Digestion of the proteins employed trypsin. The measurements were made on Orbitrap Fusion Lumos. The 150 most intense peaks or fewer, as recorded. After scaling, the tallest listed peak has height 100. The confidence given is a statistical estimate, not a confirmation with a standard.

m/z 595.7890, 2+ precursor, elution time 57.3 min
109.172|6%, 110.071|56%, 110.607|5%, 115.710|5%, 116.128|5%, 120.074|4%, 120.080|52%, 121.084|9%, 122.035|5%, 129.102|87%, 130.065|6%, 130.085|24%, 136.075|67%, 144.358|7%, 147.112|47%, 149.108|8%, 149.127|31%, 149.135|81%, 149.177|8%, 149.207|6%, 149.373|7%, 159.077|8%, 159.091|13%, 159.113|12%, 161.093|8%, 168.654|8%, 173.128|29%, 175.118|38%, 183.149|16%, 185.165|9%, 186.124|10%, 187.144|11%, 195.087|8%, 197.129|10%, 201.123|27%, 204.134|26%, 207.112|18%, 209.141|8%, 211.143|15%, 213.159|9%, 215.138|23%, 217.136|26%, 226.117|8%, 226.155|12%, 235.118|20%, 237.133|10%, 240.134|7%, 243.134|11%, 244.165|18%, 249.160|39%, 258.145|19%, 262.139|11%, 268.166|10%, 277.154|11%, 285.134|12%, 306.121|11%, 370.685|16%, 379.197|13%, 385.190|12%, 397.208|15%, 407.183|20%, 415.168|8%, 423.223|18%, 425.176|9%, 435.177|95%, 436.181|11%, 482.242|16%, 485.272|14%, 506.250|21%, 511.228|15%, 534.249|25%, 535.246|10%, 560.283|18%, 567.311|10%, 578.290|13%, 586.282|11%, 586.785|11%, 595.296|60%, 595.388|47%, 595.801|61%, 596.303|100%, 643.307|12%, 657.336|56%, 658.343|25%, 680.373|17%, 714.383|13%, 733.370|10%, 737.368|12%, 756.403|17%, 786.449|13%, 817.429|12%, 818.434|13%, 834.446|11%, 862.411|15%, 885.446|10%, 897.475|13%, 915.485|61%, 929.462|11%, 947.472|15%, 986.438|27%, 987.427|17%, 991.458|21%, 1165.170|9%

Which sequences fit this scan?
(-17.03)-QWHVPHFEK (prob. 0.99)

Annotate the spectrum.
b3+	435.177
y1-H2O+	129.102
Imm-H	110.071
y5+	657.336
Imm-F	120.080
y1+	147.112
b4+	534.249
y5+ M+1	658.343
y1-NH3+	130.085
a4+	506.250
a3+	407.183
y2-H2O+	258.145
y3+	423.223
y4+	560.283
y6+	756.403
int(PHFE)	511.228
Imm-W	159.091
b3+ M+1	436.181
Imm-F M+1	121.084

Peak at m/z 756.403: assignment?
The identity of the m/z 756.403 peak is y6+: the last 6 residues (VPHFEK), charge 1+.

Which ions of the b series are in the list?
b3 and b4.

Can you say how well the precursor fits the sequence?
That is an error of -2.9 ppm, since the calculated m/z is 595.7907.

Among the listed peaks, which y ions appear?
y1, y3, y4, y5 and y6.